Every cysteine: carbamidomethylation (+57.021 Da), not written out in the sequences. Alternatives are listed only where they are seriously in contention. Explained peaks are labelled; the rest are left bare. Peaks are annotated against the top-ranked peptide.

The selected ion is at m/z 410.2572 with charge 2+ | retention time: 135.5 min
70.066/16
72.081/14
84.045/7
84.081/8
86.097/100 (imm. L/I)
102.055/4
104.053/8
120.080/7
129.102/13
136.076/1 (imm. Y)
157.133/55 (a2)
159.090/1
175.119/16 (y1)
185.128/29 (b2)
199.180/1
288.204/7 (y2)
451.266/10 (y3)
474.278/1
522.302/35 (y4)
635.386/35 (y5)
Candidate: ALIAYLR (0.95)
Modified residues: none; Matched intensity: 78%; Protein: Branched chain amino acid transporter-ATP binding subunit (livG, Q88NR7); Protein positions: 194-200; Taxon: Pseudomonas putida

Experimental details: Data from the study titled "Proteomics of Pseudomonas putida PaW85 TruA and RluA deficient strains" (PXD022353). The sample was sourced from Pseudomonas putida KT2440. Sample conditions: strain: PaW85 (KT2440 isogenic); material: whole cells; genotype: rluA deletion; medium: M9 glucose + casamino acids; time: mid-log phase. Protease used: trypsin. Data were collected on LTQ Orbitrap XL.